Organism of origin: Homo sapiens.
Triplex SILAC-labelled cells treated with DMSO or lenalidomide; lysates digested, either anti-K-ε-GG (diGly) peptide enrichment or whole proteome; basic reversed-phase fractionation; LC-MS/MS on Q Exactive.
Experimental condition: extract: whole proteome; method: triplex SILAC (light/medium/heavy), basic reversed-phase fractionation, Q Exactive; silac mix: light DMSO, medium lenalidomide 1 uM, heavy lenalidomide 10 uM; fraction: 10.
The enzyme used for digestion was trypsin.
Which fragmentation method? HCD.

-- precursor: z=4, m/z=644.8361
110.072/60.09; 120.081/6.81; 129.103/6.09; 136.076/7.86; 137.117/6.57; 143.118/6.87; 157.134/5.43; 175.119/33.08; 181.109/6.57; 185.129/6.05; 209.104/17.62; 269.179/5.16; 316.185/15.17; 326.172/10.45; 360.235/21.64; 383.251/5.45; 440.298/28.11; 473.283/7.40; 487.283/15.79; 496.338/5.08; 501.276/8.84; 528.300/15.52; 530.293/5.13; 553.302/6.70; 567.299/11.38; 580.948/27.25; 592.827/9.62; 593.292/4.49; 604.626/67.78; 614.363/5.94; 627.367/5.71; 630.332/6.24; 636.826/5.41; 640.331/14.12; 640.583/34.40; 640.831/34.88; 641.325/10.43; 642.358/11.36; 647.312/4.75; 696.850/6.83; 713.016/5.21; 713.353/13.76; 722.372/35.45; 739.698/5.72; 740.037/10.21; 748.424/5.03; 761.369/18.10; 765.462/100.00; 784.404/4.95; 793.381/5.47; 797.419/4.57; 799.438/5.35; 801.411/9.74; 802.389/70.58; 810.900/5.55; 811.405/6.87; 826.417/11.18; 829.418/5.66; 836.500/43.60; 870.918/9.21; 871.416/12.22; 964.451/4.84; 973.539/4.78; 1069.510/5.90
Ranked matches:
- RGIIPLDAHC(+57.02)C(+57.02)VEVLPDRDGKR (confident, 99%)
Matched intensity: 82% | Bond coverage: 13 of 21 | Protein match: Differentially expressed in FDCP 6 homolog (DEF6, Q9H4E7) | Position in protein: 257-278 | Order not shown by the fragments: R1-I4, L6-D7, L15-D17, R18-D19, G20-K21
Ion assignments: 765.462 = b7; 802.389 = y13²⁺; 604.626 = y15³⁺; 110.072 = immonium H; 836.500 = b8; 722.372 = y12²⁺; 640.831 = precursor-NH3⁴⁺ isotope; 640.583 = precursor-NH3⁴⁺; 175.119 = y1; 440.298 = b4; 580.948 = y14³⁺; 360.235 = y3; 761.369 = b13²⁺; 209.104 = int(AH); 487.283 = b9²⁺; 528.300 = y9²⁺; 316.185 = y5²⁺; 640.331 = precursor-H2O⁴⁺; 871.416 = y14²⁺ isotope; 567.299 = b10²⁺; 642.358 = y11²⁺; 826.417 = y7-NH3; 326.172 = int(PLD); 740.037 = b19³⁺ isotope; 801.411 = b21³⁺; 592.827 = y10²⁺; 870.918 = y14²⁺; 811.405 = b14²⁺ isotope; 696.850 = b12²⁺; 181.109 = int(AH-CO); 739.698 = b19³⁺; 810.900 = b14²⁺; 793.381 = y13-H2O²⁺; 713.016 = y18³⁺; 269.179 = b5²⁺; 647.312 = b11²⁺